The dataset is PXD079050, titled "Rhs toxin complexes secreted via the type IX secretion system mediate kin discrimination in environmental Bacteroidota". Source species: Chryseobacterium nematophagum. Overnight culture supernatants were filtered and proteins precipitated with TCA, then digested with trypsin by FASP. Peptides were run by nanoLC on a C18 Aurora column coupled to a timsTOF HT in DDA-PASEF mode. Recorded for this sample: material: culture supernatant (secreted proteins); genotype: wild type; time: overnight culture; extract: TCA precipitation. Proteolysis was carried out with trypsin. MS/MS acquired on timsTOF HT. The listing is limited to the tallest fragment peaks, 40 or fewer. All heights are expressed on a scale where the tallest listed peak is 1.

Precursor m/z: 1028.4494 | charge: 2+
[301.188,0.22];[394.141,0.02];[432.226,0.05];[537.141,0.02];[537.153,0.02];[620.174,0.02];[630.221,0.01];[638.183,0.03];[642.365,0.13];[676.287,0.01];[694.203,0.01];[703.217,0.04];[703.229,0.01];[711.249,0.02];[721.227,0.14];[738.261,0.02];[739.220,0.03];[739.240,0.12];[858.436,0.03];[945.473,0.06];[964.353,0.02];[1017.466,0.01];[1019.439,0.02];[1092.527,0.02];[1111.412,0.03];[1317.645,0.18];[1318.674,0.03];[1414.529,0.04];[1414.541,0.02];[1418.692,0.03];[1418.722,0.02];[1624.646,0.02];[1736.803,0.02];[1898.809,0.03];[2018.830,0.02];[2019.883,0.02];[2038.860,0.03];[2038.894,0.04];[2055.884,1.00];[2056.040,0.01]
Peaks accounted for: no ion series assigned
ID: no reliable match
Observed mass: 2054.884 Da